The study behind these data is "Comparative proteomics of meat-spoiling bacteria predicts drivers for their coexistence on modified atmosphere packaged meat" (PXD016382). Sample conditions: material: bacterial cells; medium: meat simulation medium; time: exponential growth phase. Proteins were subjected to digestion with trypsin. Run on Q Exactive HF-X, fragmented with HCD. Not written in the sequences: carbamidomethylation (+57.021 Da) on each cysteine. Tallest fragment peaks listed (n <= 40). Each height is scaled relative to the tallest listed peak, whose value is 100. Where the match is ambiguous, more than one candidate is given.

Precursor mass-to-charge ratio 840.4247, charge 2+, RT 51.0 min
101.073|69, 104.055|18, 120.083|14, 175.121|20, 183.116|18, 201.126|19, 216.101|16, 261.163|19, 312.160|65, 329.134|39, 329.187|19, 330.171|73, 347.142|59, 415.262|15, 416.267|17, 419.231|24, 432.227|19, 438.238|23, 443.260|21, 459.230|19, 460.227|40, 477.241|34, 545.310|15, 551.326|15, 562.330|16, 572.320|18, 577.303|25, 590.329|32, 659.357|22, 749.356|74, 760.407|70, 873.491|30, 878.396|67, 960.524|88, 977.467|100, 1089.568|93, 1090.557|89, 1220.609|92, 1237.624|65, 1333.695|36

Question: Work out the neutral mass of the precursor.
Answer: Taking the proton mass 1.00728 off the m/z and then multiplying by 2 gives 1678.835 Da.

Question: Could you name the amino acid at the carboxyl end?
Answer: Arginine (R)

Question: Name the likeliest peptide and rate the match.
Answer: MSQLMESITNEQLR, probability 99%

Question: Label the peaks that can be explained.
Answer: 101.07 [imm(Q)] | 104.06 [imm(M)] | 175.12 [y1] | 312.16 [int ESI-H2O] | 329.13 [b3-H2O] | 329.19 [int SQL] | 330.17 [int ESI] | 347.14 [b3] | 416.27 [y3] | 460.23 [b4] | 545.31 [y4] | 659.36 [y5] | 760.41 [y6] | 873.49 [y7] | 960.52 [y8] | 1089.57 [y9] | 1220.61 [y10] | 1333.70 [y11]

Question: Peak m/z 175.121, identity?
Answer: For m/z 175.121, the assignment is y1: the last residue (R), charge 1+.